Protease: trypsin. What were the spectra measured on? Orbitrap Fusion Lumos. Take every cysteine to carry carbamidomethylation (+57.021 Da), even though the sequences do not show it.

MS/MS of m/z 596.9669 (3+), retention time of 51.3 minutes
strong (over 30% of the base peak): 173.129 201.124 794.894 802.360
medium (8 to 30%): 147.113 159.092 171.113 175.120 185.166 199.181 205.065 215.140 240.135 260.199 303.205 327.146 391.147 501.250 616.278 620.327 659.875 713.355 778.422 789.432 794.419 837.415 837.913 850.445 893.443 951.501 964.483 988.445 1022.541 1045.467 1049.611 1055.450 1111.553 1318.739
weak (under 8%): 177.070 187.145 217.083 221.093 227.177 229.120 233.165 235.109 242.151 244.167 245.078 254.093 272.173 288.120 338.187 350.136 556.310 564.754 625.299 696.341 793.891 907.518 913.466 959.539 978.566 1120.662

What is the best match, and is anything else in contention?
SIYGEKFADENFQLK
Confidence in the match: almost certain

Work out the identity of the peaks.
147.113 y1, 173.129 a2, 201.124 b2, 260.199 y2, 350.136 int YGE, 620.327 y10^2, 713.355 y12^2, 778.422 y6, 794.894 y13^2, 893.443 y7, 964.483 y8, 1111.553 y9

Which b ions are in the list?
b2.

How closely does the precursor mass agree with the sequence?
The calculated m/z is 596.9649, so the error is +3.3 ppm.

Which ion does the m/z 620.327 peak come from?
m/z 620.327 is y10^2: the last 10 residues (KFADENFQLK), charge 2+.

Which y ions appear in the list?
y1, y2, y6, y7, y8, y9, y10, y12 and y13.